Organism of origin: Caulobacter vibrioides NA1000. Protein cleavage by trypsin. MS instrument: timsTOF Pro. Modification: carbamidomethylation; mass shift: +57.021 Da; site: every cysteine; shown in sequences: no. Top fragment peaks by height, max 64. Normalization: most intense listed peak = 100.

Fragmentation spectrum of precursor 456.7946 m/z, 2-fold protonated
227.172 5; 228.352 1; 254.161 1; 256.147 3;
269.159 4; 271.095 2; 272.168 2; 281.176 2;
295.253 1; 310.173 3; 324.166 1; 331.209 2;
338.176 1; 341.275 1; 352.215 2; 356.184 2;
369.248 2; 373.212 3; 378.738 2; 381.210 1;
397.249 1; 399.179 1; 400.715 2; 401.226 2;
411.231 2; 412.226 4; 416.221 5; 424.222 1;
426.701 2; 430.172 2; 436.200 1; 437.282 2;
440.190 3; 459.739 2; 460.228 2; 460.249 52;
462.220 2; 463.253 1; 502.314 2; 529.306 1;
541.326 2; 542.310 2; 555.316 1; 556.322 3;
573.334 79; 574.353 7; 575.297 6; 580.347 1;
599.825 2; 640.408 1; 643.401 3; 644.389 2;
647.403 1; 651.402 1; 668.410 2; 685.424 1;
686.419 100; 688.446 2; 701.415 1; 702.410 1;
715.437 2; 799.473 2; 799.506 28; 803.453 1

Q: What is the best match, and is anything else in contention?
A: ILIISTPR
Probability: 99%

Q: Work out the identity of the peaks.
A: 227.172: b2; 254.161: y2-18; 272.168: y2; 356.184: y3-17; 373.212: y3; 460.249: y4; 555.316: y5-18; 573.334: y5; 668.410: y6-18; 686.419: y6; 799.506: y7

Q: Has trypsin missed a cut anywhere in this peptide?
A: No missed cleavages.

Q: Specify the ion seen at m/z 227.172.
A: Ion b2 is the peak at m/z 227.172: the first 2 residues (IL), charge 1+.

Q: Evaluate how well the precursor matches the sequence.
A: The m/z calculates to 456.7975, so the error is -6.3 ppm.

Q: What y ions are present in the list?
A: y2, y3, y4, y5, y6 and y7.